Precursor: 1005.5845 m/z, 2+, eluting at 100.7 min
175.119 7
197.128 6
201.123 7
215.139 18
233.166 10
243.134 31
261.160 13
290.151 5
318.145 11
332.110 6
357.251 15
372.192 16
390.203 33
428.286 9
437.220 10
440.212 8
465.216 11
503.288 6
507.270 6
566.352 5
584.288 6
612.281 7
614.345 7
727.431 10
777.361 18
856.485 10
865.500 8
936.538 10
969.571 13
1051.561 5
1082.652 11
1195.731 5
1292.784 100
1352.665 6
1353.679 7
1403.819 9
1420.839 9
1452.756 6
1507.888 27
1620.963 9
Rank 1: EIFLSQPILLELE(cam)APLK, strong
Mods: carbamidomethylation on E13 | Chemical formula: C95H156N20O27 | Calculated mass: 2009.1449 Da | Explained intensity: 72% | Bonds covered: 13 of 16 | Order not fixed by the main ion series: E1-I2, P15-K17
Fragment matches:
internal LS	201.123
a2	215.139
internal IF-CO	233.166
b2	243.134
internal IF	261.160
y3	357.251
b3-H2O	372.192
b3	390.203
y4	428.286
b4	503.288
internal PILLE	566.352
y5	614.345
y6	727.431
y7	856.485
y8	969.571
y9	1082.652
y10	1195.731
y11	1292.784
y12-NH3	1403.819
y12	1420.839
y13	1507.888
y14	1620.963

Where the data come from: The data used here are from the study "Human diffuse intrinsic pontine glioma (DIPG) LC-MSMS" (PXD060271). Biological source: Homo sapiens. Recorded for this sample: material: cells; extract: anti-Flag immunoprecipitation. The proteins had been digested by trypsin. The measurements used Q Exactive HF as the mass spectrometer and HCD for fragmentation.